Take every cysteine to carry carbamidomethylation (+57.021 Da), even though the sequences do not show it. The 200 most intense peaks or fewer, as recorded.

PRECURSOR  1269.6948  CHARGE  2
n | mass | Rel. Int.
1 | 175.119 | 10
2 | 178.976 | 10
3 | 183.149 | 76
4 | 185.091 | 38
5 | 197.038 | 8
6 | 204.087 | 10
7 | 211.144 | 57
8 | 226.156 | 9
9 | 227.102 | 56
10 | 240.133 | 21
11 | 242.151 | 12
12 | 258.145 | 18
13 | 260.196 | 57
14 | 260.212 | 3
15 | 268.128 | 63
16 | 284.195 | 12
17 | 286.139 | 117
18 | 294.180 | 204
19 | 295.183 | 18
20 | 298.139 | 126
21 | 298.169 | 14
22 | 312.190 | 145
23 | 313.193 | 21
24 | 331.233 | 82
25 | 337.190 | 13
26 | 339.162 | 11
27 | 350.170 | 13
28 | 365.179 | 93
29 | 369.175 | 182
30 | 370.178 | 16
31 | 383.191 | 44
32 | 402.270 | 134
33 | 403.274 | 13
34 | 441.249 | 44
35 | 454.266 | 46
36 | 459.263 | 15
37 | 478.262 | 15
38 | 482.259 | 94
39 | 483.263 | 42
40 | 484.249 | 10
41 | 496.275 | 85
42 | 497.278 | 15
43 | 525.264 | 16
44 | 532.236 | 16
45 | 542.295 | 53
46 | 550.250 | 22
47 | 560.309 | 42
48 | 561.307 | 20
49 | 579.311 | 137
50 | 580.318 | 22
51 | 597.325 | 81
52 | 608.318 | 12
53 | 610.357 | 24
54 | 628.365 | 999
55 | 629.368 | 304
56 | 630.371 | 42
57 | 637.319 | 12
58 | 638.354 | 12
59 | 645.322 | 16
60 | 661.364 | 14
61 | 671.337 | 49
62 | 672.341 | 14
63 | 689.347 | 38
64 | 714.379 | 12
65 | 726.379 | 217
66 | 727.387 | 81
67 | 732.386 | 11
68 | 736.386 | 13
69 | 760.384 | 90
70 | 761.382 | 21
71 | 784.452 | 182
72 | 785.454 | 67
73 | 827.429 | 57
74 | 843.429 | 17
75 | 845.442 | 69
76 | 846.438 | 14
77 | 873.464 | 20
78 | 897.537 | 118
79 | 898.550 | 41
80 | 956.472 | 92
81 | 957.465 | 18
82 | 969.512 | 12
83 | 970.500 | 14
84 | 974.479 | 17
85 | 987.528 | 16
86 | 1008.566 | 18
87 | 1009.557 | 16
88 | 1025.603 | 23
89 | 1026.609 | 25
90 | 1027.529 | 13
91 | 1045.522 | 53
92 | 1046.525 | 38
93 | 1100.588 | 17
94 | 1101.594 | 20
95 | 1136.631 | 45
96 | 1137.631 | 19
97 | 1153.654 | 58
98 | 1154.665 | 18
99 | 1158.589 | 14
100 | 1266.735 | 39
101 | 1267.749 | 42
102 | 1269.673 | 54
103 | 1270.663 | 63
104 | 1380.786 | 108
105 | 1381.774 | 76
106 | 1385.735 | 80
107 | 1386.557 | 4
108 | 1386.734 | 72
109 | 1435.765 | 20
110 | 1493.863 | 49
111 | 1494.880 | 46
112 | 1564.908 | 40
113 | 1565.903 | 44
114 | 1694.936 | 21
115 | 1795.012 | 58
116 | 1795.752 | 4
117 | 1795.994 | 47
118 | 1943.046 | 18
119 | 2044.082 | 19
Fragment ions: int. PI-CO (183.149) | b(2) (185.091) | int. PI (211.144) | int. PE (227.102) | int. LQ (242.151) | a(3) (258.145) | y(2) (260.196) | b(3)-H2O (268.128) | b(3) (286.139) | int. TPI-H2O (294.180) | int. TPI-H2O 13C (295.183) | int. PEA (298.139) | int. TPI (312.190) | int. TPI 13C (313.193) | y(3) (331.233) | int. TFT (350.170) | b(4)-H2O (365.179) | int. PEAA (369.175) | int. PEAA 13C (370.178) | b(4) (383.191) | y(4) (402.270) | y(4) 13C (403.274) | b(5)-H2O (478.262) | int. PEAAI (482.259) | int. PEAAI 13C (483.263) | int. NLQQ (484.249) | b(5) (496.275) | b(5) 13C (497.278) | int. PITFT (560.309) | int. PITFT 13C (561.307) | b(6)-H2O (579.311) | b(6)-H2O 13C (580.318) | b(6) (597.325) | y(6)-H2O (610.357) | y(6) (628.365) | y(6) 13C (629.368) | y(6) 13C2 (630.371) | int. PITFTE (689.347) | b(7)-H2O (726.379) | b(7)-H2O 13C (727.387) | y(8) (784.452) | y(8) 13C (785.454) | b(8)-H2O (827.429) | b(8) (845.442) | b(8) 13C (846.438) | y(9) (897.537) | b(9)-H2O (956.472) | b(9) (974.479) | y(10)-NH3 (1008.566) | y(10) (1025.603) | y(10) 13C (1026.609) | b(10) (1045.522) | b(10) 13C (1046.525) | y(11)-NH3 (1136.631) | y(11)-NH3 13C (1137.631) | y(11) (1153.654) | y(11) 13C (1154.665) | y(12) (1266.735) | y(12) 13C (1267.749) | y(13) (1380.786) | b(13) (1385.735) | b(13) 13C (1386.734) | y(14) (1493.863) | y(15) (1564.908) | y(15) 13C (1565.903)
Peptide candidates:
* (ac)-AATPITFTEALNLQQLGVPEAAIK (prob. 99%)
Mods: acetylation on the N-terminus | Calculated monoisotopic mass: 2537.3741 Da | Precursor mass error: +0.4 ppm | Intensity explained: 81% | Backbone bonds with an ion: 18 of 23 | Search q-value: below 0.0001 | Neutral mass: 2537.375 Da | Order taken from the database: A1-A2, F7-T8, G17-V18, P19-E20, I23-K24

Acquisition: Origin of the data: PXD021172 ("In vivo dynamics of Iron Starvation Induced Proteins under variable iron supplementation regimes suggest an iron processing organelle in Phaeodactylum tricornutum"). The specimen is from Phaeodactylum tricornutum. Conditions of this sample: material: cells. enzyme=trypsin. The data come from Q Exactive Plus.